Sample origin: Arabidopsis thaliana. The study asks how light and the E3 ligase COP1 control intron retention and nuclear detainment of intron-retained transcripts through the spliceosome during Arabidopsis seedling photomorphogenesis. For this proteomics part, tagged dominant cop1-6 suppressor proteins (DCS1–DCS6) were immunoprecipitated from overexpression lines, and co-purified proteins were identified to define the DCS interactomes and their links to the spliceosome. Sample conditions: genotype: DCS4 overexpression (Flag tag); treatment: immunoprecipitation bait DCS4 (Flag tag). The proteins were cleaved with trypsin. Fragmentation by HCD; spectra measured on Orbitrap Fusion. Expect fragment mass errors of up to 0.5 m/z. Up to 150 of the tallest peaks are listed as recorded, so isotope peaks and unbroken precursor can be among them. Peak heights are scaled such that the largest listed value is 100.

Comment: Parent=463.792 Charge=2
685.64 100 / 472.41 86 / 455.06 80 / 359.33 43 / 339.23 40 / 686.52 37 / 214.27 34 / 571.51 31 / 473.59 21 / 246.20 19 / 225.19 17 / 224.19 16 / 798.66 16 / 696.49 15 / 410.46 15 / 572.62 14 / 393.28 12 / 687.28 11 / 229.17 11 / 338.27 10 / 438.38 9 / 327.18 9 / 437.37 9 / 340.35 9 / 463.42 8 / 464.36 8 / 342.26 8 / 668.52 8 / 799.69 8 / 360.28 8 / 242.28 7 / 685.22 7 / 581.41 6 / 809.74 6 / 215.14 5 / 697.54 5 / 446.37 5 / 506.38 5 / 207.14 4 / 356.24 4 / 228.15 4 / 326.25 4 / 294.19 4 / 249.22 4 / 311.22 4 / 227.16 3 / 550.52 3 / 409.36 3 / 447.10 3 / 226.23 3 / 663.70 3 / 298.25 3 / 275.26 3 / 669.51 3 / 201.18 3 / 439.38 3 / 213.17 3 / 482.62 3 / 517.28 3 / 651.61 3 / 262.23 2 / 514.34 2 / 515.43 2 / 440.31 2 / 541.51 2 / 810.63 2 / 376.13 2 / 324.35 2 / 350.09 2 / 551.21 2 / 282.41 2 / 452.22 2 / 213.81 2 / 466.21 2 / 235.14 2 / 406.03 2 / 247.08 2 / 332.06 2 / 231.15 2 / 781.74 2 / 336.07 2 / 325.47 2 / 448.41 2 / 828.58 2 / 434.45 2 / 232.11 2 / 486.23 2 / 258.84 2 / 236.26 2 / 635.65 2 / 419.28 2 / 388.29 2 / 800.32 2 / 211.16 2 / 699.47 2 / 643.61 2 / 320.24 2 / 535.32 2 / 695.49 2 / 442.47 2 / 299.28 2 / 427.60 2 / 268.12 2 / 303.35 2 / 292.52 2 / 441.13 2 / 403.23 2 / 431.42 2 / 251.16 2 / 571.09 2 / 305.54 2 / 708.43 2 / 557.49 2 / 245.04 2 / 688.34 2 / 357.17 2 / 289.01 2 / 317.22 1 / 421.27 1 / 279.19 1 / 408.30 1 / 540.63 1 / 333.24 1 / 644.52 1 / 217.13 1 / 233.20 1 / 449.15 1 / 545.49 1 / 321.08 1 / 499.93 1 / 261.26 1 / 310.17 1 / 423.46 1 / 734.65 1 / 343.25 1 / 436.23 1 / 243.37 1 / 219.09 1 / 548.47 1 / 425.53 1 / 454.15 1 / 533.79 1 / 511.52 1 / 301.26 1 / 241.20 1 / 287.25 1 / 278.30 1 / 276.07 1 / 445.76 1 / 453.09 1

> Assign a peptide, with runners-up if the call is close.
  QLNVLLAR, 99%

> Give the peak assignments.
214.27 -> a2 | 224.19 -> b2-H2O | 225.19 -> b2-NH3 | 229.17 -> y2-NH3 | 242.28 -> b2 | 246.20 -> y2 | 338.27 -> b3-H2O | 339.23 -> b3-NH3 | 342.26 -> y3-NH3 | 356.24 -> b3 | 359.33 -> y3 | 360.28 -> y3 iso1 | 437.37 -> b4-H2O | 438.38 -> b4-NH3 | 439.38 -> b4-NH3 iso1 | 455.06 -> precursor-H2O^2+ | 472.41 -> y4 | 473.59 -> y4 iso1 | 571.51 -> y5 | 572.62 -> y5 iso1 | 668.52 -> y6-NH3 | 669.51 -> y6-NH3 iso1 | 685.64 -> y6 | 686.52 -> y6 iso1 | 798.66 -> y7 | 799.69 -> y7 iso1